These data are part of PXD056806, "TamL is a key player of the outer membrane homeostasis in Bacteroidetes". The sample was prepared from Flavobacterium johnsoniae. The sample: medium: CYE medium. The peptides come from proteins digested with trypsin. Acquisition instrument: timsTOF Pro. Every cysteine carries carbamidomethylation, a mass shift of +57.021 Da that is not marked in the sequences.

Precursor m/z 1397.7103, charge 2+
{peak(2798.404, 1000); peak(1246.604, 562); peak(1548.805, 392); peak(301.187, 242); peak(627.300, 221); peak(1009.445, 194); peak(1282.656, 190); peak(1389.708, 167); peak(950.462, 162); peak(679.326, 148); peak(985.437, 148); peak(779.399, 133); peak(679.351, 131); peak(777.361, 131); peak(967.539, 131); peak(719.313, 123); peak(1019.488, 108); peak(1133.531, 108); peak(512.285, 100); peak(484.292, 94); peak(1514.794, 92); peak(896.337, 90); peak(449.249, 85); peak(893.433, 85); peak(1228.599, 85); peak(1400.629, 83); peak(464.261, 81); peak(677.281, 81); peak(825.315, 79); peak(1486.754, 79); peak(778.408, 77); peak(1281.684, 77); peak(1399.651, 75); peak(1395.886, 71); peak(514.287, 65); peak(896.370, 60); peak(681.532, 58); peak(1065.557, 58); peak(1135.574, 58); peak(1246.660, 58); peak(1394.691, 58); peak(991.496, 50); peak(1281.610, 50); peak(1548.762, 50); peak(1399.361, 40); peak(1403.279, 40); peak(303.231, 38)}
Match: VNNALDYQTNIPGIFAIGDVNTYPGK, 90%
Mods: none; Calculated monoisotopic mass: 2793.3974 Da; Precursor error: +3.1 ppm; Matched intensity: 39%; Bonds covered: 10 of 25; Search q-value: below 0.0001; Protein: Ferredoxin--NADP reductase (Fjoh_1507, A5FJT9); Residues: 268-293; Taxon: Flavobacterium johnsoniae; Residues whose order the peaks leave open: V1-L5, Y7-T9, P12-I17, N21-Y23, P24-K26
Identified fragments:
mz,ion
1246.604,b11
1548.805,y15
301.187,y3
627.300,b6
1282.656,y24-NH3++
950.462,y9
679.351,y6
1019.488,b9
1133.531,b10
512.285,b5
893.433,y8
1228.599,b11-H2O
778.408,y7